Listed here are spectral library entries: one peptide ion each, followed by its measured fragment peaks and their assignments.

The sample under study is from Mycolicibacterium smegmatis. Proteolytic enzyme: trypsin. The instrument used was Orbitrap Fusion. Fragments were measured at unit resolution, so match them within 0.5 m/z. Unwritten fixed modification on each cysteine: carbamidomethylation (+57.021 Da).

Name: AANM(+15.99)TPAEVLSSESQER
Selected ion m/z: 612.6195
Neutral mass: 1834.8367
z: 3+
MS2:
129.10|669
130.12|276
136.06|245
147.06|162
158.02|305
159.13|280
175.13|727 [y1]
185.15|580
203.15|659
213.18|204
231.09|288
240.23|202
241.21|157
251.22|158
262.05|177
313.41|303
322.12|515
323.18|202
346.05|310
355.17|256
356.04|167
357.08|569
359.14|156
387.95|154
425.94|208
432.52|220
447.14|198
454.41|187
489.35|169
498.32|243
515.20|461
519.24|313 [y4]
520.29|338
560.37|250
591.35|234
592.34|262
616.25|411
617.37|363
648.31|249 [y5]
679.49|200
715.46|496
716.38|238
732.28|326
733.42|303
734.32|182
735.28|386 [y6]
736.24|176 [y6 isotope]
785.40|180
802.31|375 [b8]
803.33|217 [b8 isotope]
822.38|1000 [y7]
823.30|388 [y7 isotope]
838.52|149 [y15-18^2]
861.42|156
878.53|220
901.26|233 [b9]
918.59|180
935.45|233 [y8]
936.51|206
966.54|411
967.56|222
968.47|178
993.57|486
994.48|384
END
Conf.: confident, 99%

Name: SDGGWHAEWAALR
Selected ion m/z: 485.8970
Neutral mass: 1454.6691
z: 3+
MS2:
129.13|177
130.13|390
131.05|323
133.05|176
136.05|219
143.12|267
147.03|114
156.97|830
158.09|114
159.14|990 [immonium W]
171.09|141
175.11|1000 [y1]
181.20|116
183.11|105
185.20|101
187.10|142
203.10|339 [b2]
209.10|203
215.10|99
229.07|103
242.13|121 [b3-18]
271.09|131
272.06|110
282.21|122
288.22|396 [y2]
300.27|129
302.24|116
312.12|229
324.23|111
338.15|181
359.25|210 [y3]
410.28|204
420.35|130
425.28|124
430.31|356 [y4]
431.34|176
477.41|589 [y8^2]
494.14|140
509.21|125
525.13|103
542.88|125
553.29|116
581.36|102
611.33|177
612.38|118
616.39|508 [y5]
617.22|155 [y5 isotope]
627.59|209 [y11^2]
667.44|99
711.72|112
726.28|113
727.50|154
729.54|166
745.41|436 [y6]
746.42|202 [y6 isotope]
816.46|981 [y7]
817.45|324 [y7 isotope]
827.41|196
828.48|95
840.33|103 [b8]
953.50|282 [y8]
954.53|149 [y8 isotope]
987.37|108
1011.53|94
END
Conf.: confident, 99%